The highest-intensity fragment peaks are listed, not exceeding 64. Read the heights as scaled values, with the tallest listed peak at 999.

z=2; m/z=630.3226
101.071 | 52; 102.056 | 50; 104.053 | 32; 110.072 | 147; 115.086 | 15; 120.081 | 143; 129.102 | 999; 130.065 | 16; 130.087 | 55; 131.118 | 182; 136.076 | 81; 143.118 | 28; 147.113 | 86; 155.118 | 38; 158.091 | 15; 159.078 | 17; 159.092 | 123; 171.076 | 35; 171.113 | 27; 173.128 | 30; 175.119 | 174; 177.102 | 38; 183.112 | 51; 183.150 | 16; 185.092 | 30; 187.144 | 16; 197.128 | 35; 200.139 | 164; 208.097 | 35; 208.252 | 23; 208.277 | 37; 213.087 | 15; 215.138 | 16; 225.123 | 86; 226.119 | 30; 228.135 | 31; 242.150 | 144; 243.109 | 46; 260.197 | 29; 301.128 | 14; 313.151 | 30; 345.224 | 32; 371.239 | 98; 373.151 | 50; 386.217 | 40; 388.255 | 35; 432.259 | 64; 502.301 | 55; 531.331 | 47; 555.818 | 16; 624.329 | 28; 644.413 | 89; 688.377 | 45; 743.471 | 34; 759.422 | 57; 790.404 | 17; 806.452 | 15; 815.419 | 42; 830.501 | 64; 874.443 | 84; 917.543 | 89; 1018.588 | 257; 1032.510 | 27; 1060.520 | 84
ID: AKWDAWNQLK
Estimated confidence: 99%
Other possibilities: none
Modifications: none
Formula: C59H86N16O15
Calculated mass: 1258.6459 Da
Precursor error: -12.1 ppm
Matched intensity: 43%
Bond coverage: 8 of 9
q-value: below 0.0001
Protein's organism: Felis catus
Ions assigned:
101.071 | 52 <imm(Q)>; 102.056 | 50 <unassigned>; 104.053 | 32 <unassigned>; 110.072 | 147 <unassigned>; 115.086 | 15 <unassigned>; 120.081 | 143 <unassigned>; 129.102 | 999 <y1-H2O>; 130.065 | 16 <unassigned>; 130.087 | 55 <y1-NH3>; 131.118 | 182 <unassigned>; 136.076 | 81 <unassigned>; 143.118 | 28 <unassigned>; 147.113 | 86 <y1>; 155.118 | 38 <unassigned>; 158.091 | 15 <unassigned>; 159.078 | 17 <unassigned>; 159.092 | 123 <imm(W)>; 171.076 | 35 <unassigned>; 171.113 | 27 <unassigned>; 173.128 | 30 <unassigned>; 175.119 | 174 <unassigned>; 177.102 | 38 <unassigned>; 183.112 | 51 <b2-NH3>; 183.150 | 16 <unassigned>; 185.092 | 30 <unassigned>; 187.144 | 16 <unassigned>; 197.128 | 35 <unassigned>; 200.139 | 164 <b2>; 208.097 | 35 <unassigned>; 208.252 | 23 <unassigned>; 208.277 | 37 <unassigned>; 213.087 | 15 <unassigned>; 215.138 | 16 <unassigned>; 225.123 | 86 <unassigned>; 226.119 | 30 <unassigned>; 228.135 | 31 <unassigned>; 242.150 | 144 <unassigned>; 243.109 | 46 <unassigned>; 260.197 | 29 <y2>; 301.128 | 14 <unassigned>; 313.151 | 30 <unassigned>; 345.224 | 32 <unassigned>; 371.239 | 98 <unassigned>; 373.151 | 50 <unassigned>; 386.217 | 40 <b3>; 388.255 | 35 <y3>; 432.259 | 64 <unassigned>; 502.301 | 55 <y4>; 531.331 | 47 <unassigned>; 555.818 | 16 <unassigned>; 624.329 | 28 <unassigned>; 644.413 | 89 <unassigned>; 688.377 | 45 <y5>; 743.471 | 34 <unassigned>; 759.422 | 57 <y6>; 790.404 | 17 <unassigned>; 806.452 | 15 <unassigned>; 815.419 | 42 <unassigned>; 830.501 | 64 <unassigned>; 874.443 | 84 <y7>; 917.543 | 89 <unassigned>; 1018.588 | 257 <unassigned>; 1032.510 | 27 <unassigned>; 1060.520 | 84 <y8>
Probably co-isolated: LQTSSVLVSGLR (2+, m/z 630.37): y1 (175.119), b2 (242.150), y3 (345.224), y4 (432.259), y6 (644.413), y9 (917.543), y10 (1018.588)

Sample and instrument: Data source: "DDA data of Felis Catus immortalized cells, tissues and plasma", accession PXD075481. Derived from Felis catus. The sample: material: brain tissue; health: healthy. Digested with trypsin. Instrument: Q Exactive HF; fragmentation: HCD.